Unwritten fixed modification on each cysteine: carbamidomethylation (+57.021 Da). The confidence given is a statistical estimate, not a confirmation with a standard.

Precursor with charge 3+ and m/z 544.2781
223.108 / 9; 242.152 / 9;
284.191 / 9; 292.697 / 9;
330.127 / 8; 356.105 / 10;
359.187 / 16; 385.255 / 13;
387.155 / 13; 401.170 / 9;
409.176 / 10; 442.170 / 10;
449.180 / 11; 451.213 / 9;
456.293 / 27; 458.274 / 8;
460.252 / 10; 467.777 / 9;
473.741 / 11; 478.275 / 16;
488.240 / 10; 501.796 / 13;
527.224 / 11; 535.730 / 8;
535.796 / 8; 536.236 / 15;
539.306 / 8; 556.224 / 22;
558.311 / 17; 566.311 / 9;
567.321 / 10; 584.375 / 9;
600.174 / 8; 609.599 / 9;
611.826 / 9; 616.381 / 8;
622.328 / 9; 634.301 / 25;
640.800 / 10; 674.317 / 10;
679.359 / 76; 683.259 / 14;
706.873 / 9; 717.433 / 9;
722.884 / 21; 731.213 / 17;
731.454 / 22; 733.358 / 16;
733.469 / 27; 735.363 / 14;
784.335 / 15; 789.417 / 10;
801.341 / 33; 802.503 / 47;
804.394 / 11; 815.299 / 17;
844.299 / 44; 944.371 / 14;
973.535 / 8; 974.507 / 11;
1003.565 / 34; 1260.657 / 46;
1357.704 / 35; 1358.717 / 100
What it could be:
  WSPEEAEAFKAPIR 99%
Elemental formula: C75H111N19O22
Mass error: -1.6 ppm
Intensity explained: 25%
Bonds covered: 7 of 13
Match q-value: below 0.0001
Protein match: Methylcrotonyl-CoA carboxylase carboxyl transferase subunit (CCNA_02252, A0A0H3CBL1)
Residues: 464-477
Precursor neutral mass: 1629.812 Da
Ion assignments:
223.108 / 9 = ?; 242.152 / 9 = ?;
284.191 / 9 = ?; 292.697 / 9 = y5^2+;
330.127 / 8 = internal-EEA; 356.105 / 10 = ?;
359.187 / 16 = ?; 385.255 / 13 = y3;
387.155 / 13 = ?; 401.170 / 9 = internal-EAEA;
409.176 / 10 = ?; 442.170 / 10 = ?;
449.180 / 11 = ?; 451.213 / 9 = ?;
456.293 / 27 = y4; 458.274 / 8 = ?;
460.252 / 10 = ?; 467.777 / 9 = ?;
473.741 / 11 = ?; 478.275 / 16 = ?;
488.240 / 10 = ?; 501.796 / 13 = ?;
527.224 / 11 = ?; 535.730 / 8 = ?;
535.796 / 8 = ?; 536.236 / 15 = ?;
539.306 / 8 = ?; 556.224 / 22 = internal-PEEAE;
558.311 / 17 = ?; 566.311 / 9 = y10^2+;
567.321 / 10 = ?; 584.375 / 9 = ?;
600.174 / 8 = ?; 609.599 / 9 = ?;
611.826 / 9 = ?; 616.381 / 8 = ?;
622.328 / 9 = ?; 634.301 / 25 = ?;
640.800 / 10 = ?; 674.317 / 10 = ?;
679.359 / 76 = y12^2+; 683.259 / 14 = ?;
706.873 / 9 = ?; 717.433 / 9 = ?;
722.884 / 21 = ?; 731.213 / 17 = ?;
731.454 / 22 = y6; 733.358 / 16 = ?;
733.469 / 27 = ?; 735.363 / 14 = ?;
784.335 / 15 = ?; 789.417 / 10 = ?;
801.341 / 33 = ?; 802.503 / 47 = ?;
804.394 / 11 = ?; 815.299 / 17 = ?;
844.299 / 44 = ?; 944.371 / 14 = ?;
973.535 / 8 = ?; 974.507 / 11 = ?;
1003.565 / 34 = ?; 1260.657 / 46 = y11;
1357.704 / 35 = y12; 1358.717 / 100 = ?

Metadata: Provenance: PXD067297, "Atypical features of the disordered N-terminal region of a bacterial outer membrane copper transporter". In terms of species, the sample is from Caulobacter vibrioides NA1000. Experimental condition: strain: NA1000; medium: PYE. The proteins underwent trypsin digestion. Run on timsTOF Pro.